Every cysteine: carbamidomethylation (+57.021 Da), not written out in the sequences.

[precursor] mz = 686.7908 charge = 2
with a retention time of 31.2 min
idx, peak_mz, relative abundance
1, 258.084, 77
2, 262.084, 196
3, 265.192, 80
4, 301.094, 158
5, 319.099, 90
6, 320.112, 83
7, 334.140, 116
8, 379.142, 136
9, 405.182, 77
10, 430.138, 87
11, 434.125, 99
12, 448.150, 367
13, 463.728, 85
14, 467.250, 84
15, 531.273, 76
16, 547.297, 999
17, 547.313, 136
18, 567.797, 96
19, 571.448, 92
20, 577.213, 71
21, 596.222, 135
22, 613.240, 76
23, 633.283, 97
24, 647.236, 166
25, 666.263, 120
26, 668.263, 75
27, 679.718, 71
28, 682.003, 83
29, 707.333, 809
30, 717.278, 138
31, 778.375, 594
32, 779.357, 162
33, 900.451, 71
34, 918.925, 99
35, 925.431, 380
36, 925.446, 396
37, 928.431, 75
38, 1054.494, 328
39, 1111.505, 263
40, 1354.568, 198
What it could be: {"CTGEFACPFQR": 0.99}
Molecular formula: C58H85N17O18S2; Mass error: -2.1 ppm; Cleavages seen: 6 of 10; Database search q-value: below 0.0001; From protein: DNA ligase (ligA, B8H5Y7); Protein's organism: Caulobacter vibrioides; Measured neutral mass: 1371.567 Da
Interpreted peaks: b2 at 262.08; b3-H2O at 301.09; internal GEF at 334.14; internal GEFA at 405.18; b4-H2O at 430.14; b4 at 448.15; y4 at 547.30; b5-H2O at 577.21; b6 at 666.26; y5 at 707.33; y6 at 778.38; y7 at 925.43; y8 at 1054.49; y9 at 1111.51

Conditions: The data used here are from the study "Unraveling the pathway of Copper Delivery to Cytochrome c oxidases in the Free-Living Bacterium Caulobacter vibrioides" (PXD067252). Organism of origin: Caulobacter vibrioides NA1000. Washed cell pellets lysed by pressure disruption with 0.01% SDS; FASP with DTT/iodoacetamide and overnight trypsin digestion; nanoElute C18 25 cm nano-LC coupled to timsTOF Pro, DDA-PASEF, Mascot search. The sample: strain: NA1000; material: whole cells. Protease for the digest: trypsin. Instrument of acquisition: timsTOF Pro.